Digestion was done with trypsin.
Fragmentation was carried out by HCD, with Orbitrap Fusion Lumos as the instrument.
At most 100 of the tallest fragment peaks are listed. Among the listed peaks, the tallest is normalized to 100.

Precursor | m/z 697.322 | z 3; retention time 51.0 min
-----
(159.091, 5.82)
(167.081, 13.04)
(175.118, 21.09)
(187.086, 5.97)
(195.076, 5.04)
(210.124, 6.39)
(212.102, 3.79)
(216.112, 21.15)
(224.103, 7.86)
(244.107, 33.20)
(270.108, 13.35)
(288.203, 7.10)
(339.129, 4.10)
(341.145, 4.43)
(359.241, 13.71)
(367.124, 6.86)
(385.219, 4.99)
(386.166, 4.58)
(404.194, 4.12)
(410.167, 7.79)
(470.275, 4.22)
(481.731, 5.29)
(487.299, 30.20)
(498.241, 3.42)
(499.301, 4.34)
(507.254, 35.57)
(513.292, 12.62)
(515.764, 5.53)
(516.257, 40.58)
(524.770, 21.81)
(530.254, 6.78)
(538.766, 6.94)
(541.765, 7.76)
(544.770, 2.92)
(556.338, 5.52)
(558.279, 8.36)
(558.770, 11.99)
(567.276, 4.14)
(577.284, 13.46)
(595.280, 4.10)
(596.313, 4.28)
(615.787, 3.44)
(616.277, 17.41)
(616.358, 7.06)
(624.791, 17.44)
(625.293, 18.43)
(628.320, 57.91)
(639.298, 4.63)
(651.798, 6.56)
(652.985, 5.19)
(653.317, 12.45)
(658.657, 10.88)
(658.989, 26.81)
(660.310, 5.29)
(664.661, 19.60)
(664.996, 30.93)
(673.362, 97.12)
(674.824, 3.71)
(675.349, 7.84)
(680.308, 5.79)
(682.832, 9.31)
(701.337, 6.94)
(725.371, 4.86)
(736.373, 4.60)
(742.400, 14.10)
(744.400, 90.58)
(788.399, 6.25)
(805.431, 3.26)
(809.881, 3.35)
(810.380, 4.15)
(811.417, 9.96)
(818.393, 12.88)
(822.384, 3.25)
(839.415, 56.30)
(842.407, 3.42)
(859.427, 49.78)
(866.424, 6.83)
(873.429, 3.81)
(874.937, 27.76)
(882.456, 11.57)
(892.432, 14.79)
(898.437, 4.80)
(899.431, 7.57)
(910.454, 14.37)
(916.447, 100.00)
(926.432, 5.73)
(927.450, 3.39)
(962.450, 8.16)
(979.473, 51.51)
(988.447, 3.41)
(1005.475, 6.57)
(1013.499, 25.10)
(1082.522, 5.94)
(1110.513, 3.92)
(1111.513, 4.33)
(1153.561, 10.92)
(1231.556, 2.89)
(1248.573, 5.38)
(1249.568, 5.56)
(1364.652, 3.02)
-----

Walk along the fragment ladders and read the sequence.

A precursor at m/z 697.322 with charge 3+ means a neutral mass of 2088.944 Da.

Beginning at water plus a proton (19.018), read the y ions from the C-terminus:
y1 175.118: +156.100 = R
y2 288.203: +113.085 = L/I
y3 359.241: +71.038 = A
y4 487.299: +128.058 = Q
y 673.362: +186.063 = tentatively W, or A + D, or E + G, order unknown
y 744.400: +71.038 = A
y 859.427: +115.027 = D
y 916.447: +57.020 = G
y 1013.499: +97.052 = P
Last y ion to whole peptide (MH+): 1076.45 = a gap that this step does not resolve

b series from the N-terminal end, starting value H+ (1.007):
b2 244.107: +243.100 = tentatively D + Q, or E + N, or G + W, order unknown
b4 513.292: +269.185 = tentatively L/I + R, order unknown
b5 628.320: +115.028 = D
b6 725.371: +97.051 = P
b7 839.415: +114.044 = N
b8 910.454: +71.039 = A

Between the cleavages of b 910.454 and y 1013.499, by the precursor mass: 167.01 = S(+79.97)

These steps get as far as <gap 243.100><gap 269.185>DPNAS(+79.97)PGDA<gap 186.063>QALR, leaving the gaps open. Read L as L or I.

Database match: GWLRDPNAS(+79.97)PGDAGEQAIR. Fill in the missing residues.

- GW: calculated 243.101, observed 243.100
- LR: calculated 269.185, observed 269.185
- GE: calculated 186.064, observed 186.063
Whole peptide: calculated 2088.938 Da, measured 2088.944.

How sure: very high
Assigned peaks: 159.091 imm W, 175.118 y1, 212.102 PN internal, 216.112 a2, 244.107 b2, 270.108 PGD internal, 288.203 y2, 341.145 PGDA internal, 359.241 y3, 385.219 LRD internal, 386.166 AGEQ internal, 470.275 y4-NH3, 487.299 y4, 507.254 y10^2+, 513.292 b4, 538.766 b10-H3PO4^2+, 541.765 y11-H3PO4^2+, 567.276 b11-H3PO4^2+, 577.284 y12-H3PO4^2+, 624.791 b12-H3PO4^2+, 625.293 b12-H3PO4^2+ iso1, 628.320 b5, 660.310 b13-H3PO4^2+, 664.661 parent-H3PO4^3+, 664.996 parent-H3PO4^3+ iso1, 673.362 y6, 682.832 y14-H3PO4^2+, 725.371 b6, 744.400 y7, 811.417 a7, 818.393 y16-H3PO4^2+, 822.384 b7-NH3, 839.415 b7, 842.407 y8-NH3, 859.427 y8, 874.937 y17-H3PO4^2+, 882.456 a8, 898.437 y9-H2O, 910.454 b8, 916.447 y9, 979.473 b9-H3PO4, 1013.499 y10, 1082.522 y11-H3PO4, 1153.561 y12-H3PO4, 1248.573 b12-H3PO4, 1249.568 b12-H3PO4 iso1, 1364.652 y14-H3PO4